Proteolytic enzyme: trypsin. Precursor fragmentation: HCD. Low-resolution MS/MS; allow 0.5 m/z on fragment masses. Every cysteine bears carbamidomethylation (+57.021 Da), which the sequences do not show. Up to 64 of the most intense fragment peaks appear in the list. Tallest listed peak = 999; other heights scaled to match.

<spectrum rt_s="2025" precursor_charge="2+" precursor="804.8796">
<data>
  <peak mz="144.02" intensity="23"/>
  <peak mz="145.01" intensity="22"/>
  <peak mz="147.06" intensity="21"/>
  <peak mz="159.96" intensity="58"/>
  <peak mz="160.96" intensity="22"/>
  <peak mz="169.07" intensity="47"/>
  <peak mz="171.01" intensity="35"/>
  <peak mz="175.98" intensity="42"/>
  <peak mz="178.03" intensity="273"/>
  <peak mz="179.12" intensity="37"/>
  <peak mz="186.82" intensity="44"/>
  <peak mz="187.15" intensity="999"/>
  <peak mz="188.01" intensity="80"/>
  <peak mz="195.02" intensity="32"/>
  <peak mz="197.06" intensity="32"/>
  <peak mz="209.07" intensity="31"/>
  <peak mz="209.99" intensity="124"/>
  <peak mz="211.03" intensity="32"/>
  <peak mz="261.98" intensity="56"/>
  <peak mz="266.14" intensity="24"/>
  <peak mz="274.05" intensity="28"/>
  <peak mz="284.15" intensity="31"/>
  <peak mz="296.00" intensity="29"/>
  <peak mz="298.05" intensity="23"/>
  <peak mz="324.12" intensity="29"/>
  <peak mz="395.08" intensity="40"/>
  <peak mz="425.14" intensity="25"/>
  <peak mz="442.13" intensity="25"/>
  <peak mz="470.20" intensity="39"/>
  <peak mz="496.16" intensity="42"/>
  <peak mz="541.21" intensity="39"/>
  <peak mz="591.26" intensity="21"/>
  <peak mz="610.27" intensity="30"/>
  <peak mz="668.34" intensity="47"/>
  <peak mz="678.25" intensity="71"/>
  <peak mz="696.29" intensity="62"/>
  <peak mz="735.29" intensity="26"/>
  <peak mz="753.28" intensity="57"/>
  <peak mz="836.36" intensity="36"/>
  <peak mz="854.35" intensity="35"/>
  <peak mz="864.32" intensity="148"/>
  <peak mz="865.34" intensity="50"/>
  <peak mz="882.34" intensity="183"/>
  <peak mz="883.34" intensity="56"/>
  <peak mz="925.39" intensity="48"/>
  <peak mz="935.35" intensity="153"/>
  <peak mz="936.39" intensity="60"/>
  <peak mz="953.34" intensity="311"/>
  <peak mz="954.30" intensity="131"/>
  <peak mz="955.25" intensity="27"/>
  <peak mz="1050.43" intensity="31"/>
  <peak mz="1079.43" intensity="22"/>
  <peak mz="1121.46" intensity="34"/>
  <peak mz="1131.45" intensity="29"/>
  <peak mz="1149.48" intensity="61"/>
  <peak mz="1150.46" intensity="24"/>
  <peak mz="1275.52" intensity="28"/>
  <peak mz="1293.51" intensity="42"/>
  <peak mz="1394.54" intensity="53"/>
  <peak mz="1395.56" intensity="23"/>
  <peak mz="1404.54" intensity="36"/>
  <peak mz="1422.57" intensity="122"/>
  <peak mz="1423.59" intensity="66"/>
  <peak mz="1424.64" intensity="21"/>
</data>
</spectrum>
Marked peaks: 187.15 (y2), 274.05 (b3), 696.29 (b7), 753.28 (b8), 882.34 (b9), 953.34 (b10), 1149.48 (b12), 1293.51 (b14), 1422.57 (b15), 169.07 (y2-H2O), 298.05 (y3-H2O), 178.03 (y4-H2O^2), 442.13 (y5-H2O), 678.25 (b7-H2O), 735.29 (b8-H2O), 864.32 (b9-H2O), 935.35 (b10-H2O), 1131.45 (b12-H2O), 1275.52 (b14-H2O), 1404.54 (b15-H2O), 854.35 (a9), 925.39 (a10), 1121.46 (a12), 865.34 (b9-H2O isotope), 883.34 (b9 isotope), 936.39 (b10-H2O isotope), 954.30 (b10 isotope), 1150.46 (b12 isotope), 1423.59 (b15 isotope)
Rank 1: ESGALTHGEAPVSGEPA
Chance of being right: 99%
Mods: none | Formula: C67H105N19O27 | Monoisotopic mass: 1607.7427 Da | Explained intensity: 71% | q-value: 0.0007